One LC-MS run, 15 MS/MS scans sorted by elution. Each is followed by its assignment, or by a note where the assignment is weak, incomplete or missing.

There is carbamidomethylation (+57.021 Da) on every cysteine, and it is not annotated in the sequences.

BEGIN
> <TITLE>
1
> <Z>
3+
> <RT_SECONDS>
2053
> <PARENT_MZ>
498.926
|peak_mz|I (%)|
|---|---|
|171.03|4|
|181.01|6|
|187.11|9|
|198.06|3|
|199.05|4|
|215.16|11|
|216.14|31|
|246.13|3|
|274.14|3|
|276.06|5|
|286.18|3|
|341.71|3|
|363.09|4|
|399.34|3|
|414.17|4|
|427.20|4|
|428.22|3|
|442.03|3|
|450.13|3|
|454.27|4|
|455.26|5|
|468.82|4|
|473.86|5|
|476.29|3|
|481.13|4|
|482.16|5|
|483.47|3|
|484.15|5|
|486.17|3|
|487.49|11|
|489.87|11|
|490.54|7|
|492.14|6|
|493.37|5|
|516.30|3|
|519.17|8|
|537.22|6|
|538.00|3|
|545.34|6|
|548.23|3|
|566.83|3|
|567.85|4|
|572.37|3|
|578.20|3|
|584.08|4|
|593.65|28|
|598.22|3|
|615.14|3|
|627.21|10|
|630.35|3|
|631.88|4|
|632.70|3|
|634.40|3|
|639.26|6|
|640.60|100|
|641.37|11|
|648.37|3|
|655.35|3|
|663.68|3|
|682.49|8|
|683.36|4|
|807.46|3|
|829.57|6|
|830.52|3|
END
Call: SQFEGVHWHIVR (85%)
Modifications: none
Formula: C69H99N21O17
Annotation: b2 = 216.14 | y2 = 274.14 | b3 = 363.09 | b4 = 492.14 | y10(2+) = 640.60 | b6 = 648.37

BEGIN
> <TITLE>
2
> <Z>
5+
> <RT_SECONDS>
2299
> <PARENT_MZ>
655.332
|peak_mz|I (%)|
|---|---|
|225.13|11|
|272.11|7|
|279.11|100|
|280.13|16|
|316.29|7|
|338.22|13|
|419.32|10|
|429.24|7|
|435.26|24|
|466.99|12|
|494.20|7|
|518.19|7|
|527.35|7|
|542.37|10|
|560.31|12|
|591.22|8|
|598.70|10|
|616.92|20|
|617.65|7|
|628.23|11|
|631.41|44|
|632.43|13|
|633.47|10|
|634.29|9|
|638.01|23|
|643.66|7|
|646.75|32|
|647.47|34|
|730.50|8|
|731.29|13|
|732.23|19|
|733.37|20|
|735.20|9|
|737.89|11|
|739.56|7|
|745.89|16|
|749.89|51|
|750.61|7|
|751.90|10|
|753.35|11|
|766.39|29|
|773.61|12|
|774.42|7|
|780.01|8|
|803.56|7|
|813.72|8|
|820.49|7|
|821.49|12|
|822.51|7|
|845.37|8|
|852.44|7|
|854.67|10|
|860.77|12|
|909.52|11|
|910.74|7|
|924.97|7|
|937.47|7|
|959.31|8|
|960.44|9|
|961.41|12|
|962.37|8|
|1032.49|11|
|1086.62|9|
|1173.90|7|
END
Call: unidentified

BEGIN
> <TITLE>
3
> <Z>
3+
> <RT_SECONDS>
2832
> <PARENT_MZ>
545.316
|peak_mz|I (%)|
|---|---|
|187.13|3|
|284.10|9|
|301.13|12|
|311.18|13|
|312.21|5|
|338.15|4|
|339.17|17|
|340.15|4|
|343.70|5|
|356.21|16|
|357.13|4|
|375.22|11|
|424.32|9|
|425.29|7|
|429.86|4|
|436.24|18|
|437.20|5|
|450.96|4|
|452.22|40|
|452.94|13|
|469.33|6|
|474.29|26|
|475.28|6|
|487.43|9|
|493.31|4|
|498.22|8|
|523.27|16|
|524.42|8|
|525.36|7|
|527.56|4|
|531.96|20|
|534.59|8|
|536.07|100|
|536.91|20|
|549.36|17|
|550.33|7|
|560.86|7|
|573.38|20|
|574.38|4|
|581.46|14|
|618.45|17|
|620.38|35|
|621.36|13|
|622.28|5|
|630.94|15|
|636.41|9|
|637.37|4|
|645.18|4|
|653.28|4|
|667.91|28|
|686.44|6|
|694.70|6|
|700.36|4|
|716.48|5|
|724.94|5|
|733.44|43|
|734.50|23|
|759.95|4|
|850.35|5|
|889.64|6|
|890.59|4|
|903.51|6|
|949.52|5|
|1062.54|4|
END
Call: unknown

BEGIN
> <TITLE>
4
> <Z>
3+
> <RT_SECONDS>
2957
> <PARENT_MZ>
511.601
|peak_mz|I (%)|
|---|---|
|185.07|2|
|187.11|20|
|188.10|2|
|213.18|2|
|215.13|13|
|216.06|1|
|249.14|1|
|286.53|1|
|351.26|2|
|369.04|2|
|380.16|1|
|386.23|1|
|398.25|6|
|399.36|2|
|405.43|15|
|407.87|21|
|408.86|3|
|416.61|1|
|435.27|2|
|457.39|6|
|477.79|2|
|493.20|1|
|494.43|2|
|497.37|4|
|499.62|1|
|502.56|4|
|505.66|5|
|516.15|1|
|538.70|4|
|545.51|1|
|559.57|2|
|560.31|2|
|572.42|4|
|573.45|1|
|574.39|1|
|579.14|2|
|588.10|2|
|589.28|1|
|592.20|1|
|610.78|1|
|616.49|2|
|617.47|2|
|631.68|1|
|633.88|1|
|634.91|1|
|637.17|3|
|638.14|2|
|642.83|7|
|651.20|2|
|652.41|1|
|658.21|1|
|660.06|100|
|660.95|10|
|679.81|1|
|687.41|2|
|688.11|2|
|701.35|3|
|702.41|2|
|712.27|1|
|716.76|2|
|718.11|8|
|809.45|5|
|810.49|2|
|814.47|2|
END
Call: no peptide assigned

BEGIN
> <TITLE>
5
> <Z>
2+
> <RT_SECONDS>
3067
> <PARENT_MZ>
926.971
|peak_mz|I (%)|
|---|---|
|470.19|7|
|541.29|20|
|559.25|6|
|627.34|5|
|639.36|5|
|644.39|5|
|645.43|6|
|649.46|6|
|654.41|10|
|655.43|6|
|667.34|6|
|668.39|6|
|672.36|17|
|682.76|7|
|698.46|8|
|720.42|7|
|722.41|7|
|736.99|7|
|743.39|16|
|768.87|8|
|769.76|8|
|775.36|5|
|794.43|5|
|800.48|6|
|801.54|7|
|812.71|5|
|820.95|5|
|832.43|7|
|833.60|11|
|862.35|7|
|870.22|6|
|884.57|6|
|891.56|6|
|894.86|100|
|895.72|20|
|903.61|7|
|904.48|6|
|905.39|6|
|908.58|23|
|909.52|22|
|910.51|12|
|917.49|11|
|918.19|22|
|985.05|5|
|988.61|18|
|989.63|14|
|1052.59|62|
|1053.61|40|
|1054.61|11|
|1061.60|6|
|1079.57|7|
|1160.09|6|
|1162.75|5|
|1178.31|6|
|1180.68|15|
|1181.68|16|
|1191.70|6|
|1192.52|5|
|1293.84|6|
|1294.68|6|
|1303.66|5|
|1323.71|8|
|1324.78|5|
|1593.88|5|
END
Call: SVEGDALKPYM[Oxidation]WAQLK as its M+1 isotope (90%)
Modifications: oxidation on M11
Formula: C84H130N20O25S
Annotation: b5-H2O = 470.19 | b6-H2O = 541.29 | b6 = 559.25 | y5-H2O = 627.34 | a7 = 644.39 | y5 = 645.43 | b7-H2O = 654.41 | b7 = 672.36 | y13(2+) = 768.87 | y6-NH3 = 775.36 | b8 = 800.48 | y14(2+) = 833.60 | p-H2O(2+) = 917.49 | y8 = 1052.59 | y8 isotope = 1053.61 | y9-H2O = 1162.75 | y9 = 1180.68 | y10 = 1293.84 | y10 isotope = 1294.68

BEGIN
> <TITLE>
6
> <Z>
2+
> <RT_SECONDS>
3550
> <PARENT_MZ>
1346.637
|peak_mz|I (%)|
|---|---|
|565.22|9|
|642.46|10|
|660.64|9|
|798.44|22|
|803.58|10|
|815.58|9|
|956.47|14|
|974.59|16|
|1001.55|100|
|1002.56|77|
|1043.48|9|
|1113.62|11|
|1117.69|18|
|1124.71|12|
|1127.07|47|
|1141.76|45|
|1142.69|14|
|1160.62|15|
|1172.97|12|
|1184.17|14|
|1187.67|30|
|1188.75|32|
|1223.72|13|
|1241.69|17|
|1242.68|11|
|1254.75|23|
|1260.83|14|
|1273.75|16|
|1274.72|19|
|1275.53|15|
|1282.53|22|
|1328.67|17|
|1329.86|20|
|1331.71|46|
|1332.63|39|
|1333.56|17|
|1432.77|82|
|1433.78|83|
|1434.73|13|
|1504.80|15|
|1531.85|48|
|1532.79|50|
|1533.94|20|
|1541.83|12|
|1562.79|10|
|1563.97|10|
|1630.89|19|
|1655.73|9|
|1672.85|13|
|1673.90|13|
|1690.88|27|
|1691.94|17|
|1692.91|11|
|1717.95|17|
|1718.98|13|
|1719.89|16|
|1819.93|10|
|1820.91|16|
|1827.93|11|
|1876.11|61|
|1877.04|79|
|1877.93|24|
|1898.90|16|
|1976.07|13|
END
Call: no confident match

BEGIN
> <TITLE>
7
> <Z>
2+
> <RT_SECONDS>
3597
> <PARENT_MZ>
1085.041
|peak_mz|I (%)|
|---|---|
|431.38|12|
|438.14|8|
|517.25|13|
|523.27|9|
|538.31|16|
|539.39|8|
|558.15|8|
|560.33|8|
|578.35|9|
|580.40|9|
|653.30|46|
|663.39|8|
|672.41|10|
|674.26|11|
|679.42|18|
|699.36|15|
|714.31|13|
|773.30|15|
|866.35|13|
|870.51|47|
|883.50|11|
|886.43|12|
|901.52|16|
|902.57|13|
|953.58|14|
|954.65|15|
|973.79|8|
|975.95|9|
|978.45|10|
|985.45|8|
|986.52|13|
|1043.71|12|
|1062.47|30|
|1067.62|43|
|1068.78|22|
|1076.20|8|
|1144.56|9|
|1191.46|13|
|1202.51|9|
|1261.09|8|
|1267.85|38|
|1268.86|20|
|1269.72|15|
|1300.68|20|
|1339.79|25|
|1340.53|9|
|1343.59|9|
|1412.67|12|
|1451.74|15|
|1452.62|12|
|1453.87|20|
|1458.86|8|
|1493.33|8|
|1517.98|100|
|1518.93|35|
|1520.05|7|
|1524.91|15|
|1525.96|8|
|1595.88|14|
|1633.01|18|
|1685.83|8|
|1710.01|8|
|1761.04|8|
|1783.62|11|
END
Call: no confident match

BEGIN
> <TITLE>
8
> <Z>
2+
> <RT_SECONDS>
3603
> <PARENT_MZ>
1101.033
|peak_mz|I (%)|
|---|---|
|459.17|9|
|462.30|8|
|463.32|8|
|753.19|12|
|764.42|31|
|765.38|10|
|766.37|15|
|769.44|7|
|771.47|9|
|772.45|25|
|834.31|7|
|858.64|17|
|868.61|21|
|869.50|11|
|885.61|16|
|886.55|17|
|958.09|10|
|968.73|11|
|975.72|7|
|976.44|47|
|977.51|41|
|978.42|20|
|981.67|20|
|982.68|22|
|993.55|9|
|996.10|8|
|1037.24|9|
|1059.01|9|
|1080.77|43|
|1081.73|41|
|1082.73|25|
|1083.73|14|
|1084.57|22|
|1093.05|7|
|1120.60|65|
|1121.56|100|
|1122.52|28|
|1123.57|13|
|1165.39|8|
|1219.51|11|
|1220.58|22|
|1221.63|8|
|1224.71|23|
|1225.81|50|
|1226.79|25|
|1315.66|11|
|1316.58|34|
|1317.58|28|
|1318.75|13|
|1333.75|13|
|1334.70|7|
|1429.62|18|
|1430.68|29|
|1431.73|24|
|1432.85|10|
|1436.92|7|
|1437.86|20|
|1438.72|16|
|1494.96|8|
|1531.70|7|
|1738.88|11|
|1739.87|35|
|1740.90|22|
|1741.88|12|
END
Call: unassigned

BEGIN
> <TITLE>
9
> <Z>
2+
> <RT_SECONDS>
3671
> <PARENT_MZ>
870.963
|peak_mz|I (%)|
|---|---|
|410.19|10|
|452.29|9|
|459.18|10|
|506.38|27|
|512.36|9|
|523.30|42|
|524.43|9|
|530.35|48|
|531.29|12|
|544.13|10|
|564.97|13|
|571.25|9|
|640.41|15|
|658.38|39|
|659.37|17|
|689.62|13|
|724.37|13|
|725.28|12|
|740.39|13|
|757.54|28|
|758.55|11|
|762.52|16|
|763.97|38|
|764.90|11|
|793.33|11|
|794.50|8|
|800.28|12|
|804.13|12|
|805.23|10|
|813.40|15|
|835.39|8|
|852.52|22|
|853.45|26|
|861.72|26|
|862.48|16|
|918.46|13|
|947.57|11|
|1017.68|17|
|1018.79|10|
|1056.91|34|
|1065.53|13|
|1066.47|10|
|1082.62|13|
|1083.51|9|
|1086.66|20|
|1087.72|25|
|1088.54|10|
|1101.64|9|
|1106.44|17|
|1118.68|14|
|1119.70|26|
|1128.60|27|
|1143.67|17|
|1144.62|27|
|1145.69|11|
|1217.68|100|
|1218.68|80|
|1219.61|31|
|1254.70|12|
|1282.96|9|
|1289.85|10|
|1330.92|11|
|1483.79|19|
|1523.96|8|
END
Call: no peptide assigned

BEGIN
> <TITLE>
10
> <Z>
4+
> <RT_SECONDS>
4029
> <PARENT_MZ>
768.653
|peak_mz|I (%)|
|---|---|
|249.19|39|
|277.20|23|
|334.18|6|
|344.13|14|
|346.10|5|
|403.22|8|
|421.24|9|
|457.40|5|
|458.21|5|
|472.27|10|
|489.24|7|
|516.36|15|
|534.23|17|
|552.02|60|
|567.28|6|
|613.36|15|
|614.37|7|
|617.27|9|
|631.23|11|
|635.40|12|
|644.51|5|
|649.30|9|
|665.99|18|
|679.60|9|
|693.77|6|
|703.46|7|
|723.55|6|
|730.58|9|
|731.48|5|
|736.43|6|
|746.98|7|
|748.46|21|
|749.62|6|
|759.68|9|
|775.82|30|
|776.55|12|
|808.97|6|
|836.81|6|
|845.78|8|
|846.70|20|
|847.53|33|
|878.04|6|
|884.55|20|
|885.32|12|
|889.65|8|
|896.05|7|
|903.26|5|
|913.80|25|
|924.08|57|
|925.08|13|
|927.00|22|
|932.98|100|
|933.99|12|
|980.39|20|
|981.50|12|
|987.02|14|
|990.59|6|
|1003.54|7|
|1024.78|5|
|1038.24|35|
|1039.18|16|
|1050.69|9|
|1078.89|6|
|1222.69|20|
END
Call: LYGSLDVPVVTTRPGADLDPVRDMLTDR (99%)
Modifications: none
Formula: C133H219N37O44S
Annotation: a2 = 249.19 | b2 = 277.20 | b3 = 334.18 | b4-H2O = 403.22 | b4 = 421.24 | b5-H2O = 516.36 | b5 = 534.23 | y9(2+) = 552.02 | y5-H2O = 617.27 | b6-H2O = 631.23 | y5 = 635.40 | b6 = 649.30 | y11(2+) = 665.99 | y12(2+) = 723.55 | b7 = 748.46 | b7 isotope = 749.62 | y21(3+) = 775.82 | y24(3+) = 884.55 | y25(3+) or y16(2+) = 913.80 | y26(3+) = 932.98 | y27(3+) = 987.02

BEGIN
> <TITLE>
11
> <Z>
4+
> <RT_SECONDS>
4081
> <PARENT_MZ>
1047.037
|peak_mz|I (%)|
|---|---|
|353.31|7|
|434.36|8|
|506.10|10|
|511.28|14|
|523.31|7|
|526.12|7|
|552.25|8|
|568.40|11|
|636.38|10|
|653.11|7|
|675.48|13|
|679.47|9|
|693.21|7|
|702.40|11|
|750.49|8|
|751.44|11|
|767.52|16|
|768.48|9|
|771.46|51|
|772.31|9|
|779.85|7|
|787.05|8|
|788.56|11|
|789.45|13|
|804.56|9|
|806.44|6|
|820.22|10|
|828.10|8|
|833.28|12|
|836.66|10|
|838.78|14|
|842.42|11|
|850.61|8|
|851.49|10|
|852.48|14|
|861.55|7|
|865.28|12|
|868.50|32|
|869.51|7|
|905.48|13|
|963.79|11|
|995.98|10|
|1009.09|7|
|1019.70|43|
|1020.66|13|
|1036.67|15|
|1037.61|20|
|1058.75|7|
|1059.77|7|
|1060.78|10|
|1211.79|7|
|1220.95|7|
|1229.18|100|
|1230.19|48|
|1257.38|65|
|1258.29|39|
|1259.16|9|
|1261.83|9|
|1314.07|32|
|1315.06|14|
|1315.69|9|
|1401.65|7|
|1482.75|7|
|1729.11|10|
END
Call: unknown

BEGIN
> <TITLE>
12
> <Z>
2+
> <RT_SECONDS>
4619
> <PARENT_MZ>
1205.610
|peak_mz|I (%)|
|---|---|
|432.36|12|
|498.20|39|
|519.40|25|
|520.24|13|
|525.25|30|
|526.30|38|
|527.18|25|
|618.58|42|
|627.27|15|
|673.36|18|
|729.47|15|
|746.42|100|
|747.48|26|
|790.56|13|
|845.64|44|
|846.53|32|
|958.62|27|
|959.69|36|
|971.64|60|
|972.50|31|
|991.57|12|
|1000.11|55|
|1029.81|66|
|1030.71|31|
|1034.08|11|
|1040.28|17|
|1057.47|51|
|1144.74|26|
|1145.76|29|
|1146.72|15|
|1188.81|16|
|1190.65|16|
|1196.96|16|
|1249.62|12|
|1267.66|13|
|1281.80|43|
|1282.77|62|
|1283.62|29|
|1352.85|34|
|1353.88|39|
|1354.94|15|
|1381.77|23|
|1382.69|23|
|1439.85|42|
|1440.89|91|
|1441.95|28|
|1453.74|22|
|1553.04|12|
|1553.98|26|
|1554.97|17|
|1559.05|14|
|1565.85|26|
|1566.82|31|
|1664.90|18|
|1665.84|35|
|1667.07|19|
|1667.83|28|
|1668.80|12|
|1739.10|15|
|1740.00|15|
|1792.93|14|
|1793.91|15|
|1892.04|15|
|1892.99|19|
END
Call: no confident match

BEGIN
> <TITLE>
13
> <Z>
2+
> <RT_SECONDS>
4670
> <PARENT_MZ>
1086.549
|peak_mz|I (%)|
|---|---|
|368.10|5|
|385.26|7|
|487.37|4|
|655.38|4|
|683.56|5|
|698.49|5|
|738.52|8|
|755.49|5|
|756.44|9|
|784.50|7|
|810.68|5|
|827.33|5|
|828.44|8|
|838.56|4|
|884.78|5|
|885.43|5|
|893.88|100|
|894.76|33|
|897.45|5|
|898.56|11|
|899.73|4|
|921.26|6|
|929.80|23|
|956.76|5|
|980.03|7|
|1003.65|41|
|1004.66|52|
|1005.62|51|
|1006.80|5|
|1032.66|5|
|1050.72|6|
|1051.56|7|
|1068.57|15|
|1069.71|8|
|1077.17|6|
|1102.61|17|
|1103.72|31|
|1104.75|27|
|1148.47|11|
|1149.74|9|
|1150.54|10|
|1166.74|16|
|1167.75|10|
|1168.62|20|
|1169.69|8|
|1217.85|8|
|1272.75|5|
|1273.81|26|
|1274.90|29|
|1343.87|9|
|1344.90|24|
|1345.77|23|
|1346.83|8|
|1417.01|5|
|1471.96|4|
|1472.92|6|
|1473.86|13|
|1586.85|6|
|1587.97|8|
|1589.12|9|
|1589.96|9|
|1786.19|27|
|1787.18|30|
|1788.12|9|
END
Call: not identified

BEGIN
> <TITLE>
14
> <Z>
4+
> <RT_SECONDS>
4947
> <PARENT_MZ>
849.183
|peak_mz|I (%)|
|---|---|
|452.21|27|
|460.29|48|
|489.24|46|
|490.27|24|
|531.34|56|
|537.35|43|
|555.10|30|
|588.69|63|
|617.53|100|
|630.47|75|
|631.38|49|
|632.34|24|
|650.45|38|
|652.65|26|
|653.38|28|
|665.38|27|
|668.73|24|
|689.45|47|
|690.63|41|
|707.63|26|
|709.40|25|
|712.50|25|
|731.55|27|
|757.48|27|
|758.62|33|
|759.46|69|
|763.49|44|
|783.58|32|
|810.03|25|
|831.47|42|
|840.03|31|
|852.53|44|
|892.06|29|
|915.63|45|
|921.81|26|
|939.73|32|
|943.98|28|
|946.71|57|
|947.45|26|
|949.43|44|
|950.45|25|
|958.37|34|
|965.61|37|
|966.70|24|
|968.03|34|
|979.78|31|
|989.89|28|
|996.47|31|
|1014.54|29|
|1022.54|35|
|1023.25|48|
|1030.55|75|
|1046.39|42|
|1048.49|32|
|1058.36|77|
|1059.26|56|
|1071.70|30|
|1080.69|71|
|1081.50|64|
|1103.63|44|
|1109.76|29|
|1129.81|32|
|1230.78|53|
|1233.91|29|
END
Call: not identified

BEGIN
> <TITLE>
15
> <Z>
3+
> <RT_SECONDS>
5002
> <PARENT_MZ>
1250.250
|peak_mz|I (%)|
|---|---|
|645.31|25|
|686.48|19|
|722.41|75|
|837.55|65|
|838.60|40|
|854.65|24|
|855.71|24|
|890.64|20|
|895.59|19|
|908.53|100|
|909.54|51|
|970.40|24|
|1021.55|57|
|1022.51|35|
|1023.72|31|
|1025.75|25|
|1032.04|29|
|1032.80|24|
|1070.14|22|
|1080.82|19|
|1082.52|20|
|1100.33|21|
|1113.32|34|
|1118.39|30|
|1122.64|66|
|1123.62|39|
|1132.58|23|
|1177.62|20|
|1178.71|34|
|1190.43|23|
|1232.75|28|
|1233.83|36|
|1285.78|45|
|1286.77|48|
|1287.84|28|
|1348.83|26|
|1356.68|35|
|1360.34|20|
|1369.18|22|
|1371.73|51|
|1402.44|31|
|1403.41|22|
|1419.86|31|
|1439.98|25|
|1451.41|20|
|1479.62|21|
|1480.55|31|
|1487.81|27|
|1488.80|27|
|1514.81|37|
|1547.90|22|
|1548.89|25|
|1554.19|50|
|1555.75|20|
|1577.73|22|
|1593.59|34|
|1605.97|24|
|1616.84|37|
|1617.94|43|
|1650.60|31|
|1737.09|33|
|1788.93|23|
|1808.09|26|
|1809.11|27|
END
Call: WNSISISGYHMQEAGATADIEMAYTLADGVDYIR (90%)
Modifications: none
Formula: C164H246N42O55S2
Annotation: y6 = 722.41 | y7 = 837.55 | y7 isotope = 838.60 | y8 = 908.53 | y8 isotope = 909.54 | y9 = 1021.55 | y9 isotope = 1022.51 | y10 = 1122.64 | y10 isotope = 1123.62 | b23(2+) = 1232.75 | y11 = 1285.78 | y12 = 1356.68 | y13 = 1487.81 | y13 isotope = 1488.80 | y14 = 1616.84 | y14 isotope = 1617.94

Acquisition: Sample from Cutibacterium granulosum DSM 20700. Cleavage enzyme: trypsin. Fragmentation by CID; spectra measured on Orbitrap Fusion Lumos. The fragment scans are low resolution (about ±0.5 m/z).